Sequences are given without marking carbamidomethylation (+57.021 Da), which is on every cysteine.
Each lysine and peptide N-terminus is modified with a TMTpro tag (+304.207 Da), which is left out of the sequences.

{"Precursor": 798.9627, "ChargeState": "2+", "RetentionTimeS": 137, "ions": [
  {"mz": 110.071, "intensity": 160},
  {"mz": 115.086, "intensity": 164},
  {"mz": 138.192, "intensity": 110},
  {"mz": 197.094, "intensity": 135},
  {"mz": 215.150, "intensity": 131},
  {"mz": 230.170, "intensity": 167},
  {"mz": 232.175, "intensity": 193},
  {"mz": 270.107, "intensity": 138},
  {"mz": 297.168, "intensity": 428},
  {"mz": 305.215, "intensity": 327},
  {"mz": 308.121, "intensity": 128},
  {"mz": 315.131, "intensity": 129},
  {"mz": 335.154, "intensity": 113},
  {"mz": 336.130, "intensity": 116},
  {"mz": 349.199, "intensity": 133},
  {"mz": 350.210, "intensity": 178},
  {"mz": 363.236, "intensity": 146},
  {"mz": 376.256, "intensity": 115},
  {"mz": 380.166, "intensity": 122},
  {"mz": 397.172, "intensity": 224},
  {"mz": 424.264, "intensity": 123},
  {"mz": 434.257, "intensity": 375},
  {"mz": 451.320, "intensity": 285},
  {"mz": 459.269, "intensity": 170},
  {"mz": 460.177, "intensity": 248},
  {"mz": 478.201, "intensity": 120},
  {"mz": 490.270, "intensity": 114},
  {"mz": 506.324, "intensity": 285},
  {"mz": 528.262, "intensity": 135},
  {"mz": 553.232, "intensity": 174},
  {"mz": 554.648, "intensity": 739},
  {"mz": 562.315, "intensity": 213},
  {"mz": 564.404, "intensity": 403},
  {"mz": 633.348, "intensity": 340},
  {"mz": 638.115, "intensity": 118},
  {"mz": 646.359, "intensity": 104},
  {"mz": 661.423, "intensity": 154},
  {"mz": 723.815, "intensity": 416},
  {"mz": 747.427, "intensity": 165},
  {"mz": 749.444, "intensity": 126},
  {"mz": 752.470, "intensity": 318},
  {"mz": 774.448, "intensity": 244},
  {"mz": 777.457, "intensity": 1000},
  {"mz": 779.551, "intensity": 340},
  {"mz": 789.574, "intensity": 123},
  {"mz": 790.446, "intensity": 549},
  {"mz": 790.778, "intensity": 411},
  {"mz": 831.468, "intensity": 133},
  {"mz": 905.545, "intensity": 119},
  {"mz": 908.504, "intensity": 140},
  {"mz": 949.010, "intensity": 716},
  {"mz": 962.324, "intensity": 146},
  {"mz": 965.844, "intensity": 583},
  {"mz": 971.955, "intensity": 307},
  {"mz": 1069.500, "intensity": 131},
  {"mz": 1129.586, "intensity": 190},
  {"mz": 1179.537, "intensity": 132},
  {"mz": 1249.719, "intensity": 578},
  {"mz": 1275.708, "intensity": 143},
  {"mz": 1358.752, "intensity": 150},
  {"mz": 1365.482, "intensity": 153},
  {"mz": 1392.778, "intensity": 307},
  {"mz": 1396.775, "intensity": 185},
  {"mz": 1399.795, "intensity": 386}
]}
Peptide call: EQAREDLK, probability 0.95
PTMs: only the fixed ones
Monoisotopic mass: 1595.9128 Da
Error: -1.2 ppm
Protein's organism: Homo sapiens
Measured neutral mass: 1595.911 Da
Assigned peaks: [(305.215, "intact tag"), (434.257, "b1"), (451.320, "y1"), (562.315, "b2"), (564.404, "y2"), (633.348, "b3"), (661.423, "y3-H2O"), (790.446, "precursor-NH3^2+"), (1129.586, "b7-NH3")]

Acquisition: In terms of species, the sample is from Homo sapiens. Sample conditions: run type: fraction series; material: spinal cord tissue; extract: high-pH reversed-phase peptide fraction; fraction: 55. Proteolysis was carried out with trypsin. The mass spectrometer used was Orbitrap Astral, with HCD as the fragmentation method.